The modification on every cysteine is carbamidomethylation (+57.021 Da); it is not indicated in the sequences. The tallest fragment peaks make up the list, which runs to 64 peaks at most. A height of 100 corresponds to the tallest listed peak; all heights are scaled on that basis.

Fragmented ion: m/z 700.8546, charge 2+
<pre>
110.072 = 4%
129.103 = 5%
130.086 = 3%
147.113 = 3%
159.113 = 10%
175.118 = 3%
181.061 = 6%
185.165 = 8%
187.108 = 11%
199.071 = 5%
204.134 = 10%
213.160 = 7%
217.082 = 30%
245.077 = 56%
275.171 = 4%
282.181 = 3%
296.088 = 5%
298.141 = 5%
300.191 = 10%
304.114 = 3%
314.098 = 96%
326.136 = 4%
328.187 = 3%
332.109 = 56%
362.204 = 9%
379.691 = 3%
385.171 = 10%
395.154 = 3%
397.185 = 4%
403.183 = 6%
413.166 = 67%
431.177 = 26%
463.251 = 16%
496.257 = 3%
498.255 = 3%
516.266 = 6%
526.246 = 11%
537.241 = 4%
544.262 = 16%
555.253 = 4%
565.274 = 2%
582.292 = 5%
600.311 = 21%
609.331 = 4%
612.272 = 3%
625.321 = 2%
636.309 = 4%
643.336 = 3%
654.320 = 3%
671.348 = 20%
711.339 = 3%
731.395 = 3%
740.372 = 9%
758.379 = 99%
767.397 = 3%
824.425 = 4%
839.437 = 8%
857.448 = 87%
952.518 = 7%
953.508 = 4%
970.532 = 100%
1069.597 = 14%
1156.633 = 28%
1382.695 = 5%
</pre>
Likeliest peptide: DESVLVSAHTSAGK
Estimated confidence: 99%
Modified residues: none
Chemical formula: C58H97N17O23
Calculated mass: 1399.6943 Da
Error: +0.2 ppm
Bond coverage: 12 of 13
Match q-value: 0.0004
Precursor neutral mass: 1399.695 Da
Fragment assignments: 110.072 Imm-H | 129.103 y1-H2O | 130.086 y1-NH3 | 147.113 y1 | 185.165 VL-CO internal | 187.108 y2-NH3 | 204.134 y2 | 213.160 VL internal | 217.082 a2 | 245.077 b2 | 275.171 y3 | 282.181 SVL-H2O internal | 300.191 SVL internal | 304.114 a3 | 314.098 b3-H2O | 332.109 b3 | 362.204 y4 | 379.691 y8^2 | 397.185 SAHT internal | 403.183 a4 | 413.166 b4-H2O | 431.177 b4 | 463.251 y5 | 516.266 a5 | 526.246 b5-H2O | 544.262 b5 | 600.311 y6 | 625.321 b6-H2O | 643.336 b6 | 654.320 y7-NH3 | 671.348 y7 | 740.372 y8-H2O | 758.379 y8 | 839.437 y9-H2O | 857.448 y9 | 952.518 y10-H2O | 953.508 y10-NH3 | 970.532 y10 | 1069.597 y11 | 1156.633 y12

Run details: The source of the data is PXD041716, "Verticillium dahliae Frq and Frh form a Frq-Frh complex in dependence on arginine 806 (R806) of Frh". Species of origin: Verticillium dahliae JR2. Sample details: strain: JR2; material: mycelium; medium: simulated xylem medium; time: 2 days; extract: GFP pull-down eluate. The protease used was trypsin. Spectra were acquired on Q Exactive HF. Processing: isotope clusters collapsed and converted to charge 1; other peaks left as measured.